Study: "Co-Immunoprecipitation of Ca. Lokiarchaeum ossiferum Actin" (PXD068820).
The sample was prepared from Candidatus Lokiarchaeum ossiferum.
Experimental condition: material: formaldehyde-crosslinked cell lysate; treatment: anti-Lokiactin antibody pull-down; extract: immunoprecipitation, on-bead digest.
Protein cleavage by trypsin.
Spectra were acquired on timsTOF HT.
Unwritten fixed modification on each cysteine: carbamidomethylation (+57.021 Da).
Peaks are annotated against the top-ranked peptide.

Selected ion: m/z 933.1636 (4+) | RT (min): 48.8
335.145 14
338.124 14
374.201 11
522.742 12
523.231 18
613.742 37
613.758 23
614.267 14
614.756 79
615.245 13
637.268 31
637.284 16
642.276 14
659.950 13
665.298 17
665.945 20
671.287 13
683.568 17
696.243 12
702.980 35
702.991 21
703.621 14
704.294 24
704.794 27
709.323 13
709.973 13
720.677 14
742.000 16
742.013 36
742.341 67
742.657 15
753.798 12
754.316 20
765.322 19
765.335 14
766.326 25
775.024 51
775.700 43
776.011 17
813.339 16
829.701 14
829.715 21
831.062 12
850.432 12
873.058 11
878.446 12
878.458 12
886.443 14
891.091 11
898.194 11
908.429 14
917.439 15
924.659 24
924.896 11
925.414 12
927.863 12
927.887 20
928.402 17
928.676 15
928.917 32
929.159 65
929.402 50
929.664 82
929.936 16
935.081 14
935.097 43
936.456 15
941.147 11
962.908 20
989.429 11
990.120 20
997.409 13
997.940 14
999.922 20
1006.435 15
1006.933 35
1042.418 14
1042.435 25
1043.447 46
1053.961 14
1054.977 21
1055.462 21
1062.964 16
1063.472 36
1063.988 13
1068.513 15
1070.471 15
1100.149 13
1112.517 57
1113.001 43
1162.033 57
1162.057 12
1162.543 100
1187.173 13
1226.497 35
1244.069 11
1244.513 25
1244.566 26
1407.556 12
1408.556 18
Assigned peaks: 335.145 (y2); 523.231 (y4); 637.268 (y5); 765.335 (y6); 928.402 (y7); 1042.435 (y8); 1244.513 (y9); 1407.556 (y10); 704.294 (y10²⁺); 1068.513 (y18²⁺); 962.908 (b18²⁺); 642.276 (b18³⁺); 1006.435 (b19²⁺); 671.287 (b19³⁺); 1062.964 (b20²⁺); 1112.517 (b21²⁺); 742.000 (b21³⁺); 1162.033 (b22²⁺); 775.024 (b22³⁺); 1226.497 (y9-H2O); 613.758 (y9-H2O²⁺); 929.936 (y15-H2O²⁺); 997.409 (b19-H2O²⁺); 1053.961 (b20-H2O²⁺); 928.676 (precursor-H2O⁴⁺); 928.917 (precursor-NH3⁴⁺); 704.794 (y10²⁺ iso1); 1006.933 (b19²⁺ iso1); 1063.472 (b20²⁺ iso1); 1162.543 (b22²⁺ iso1); 1408.556 (y10 iso1)
Interpretation: MYFLTAHHCGM(ox)GTASTAASIVVYW(ox)NYQNSTCR (prob. 0.25) / M(ox)YFLTAHHCGMGTASTAASIVVYW(ox)NYQNSTCR (prob. 0.05)
Measured neutral mass: 3728.625 Da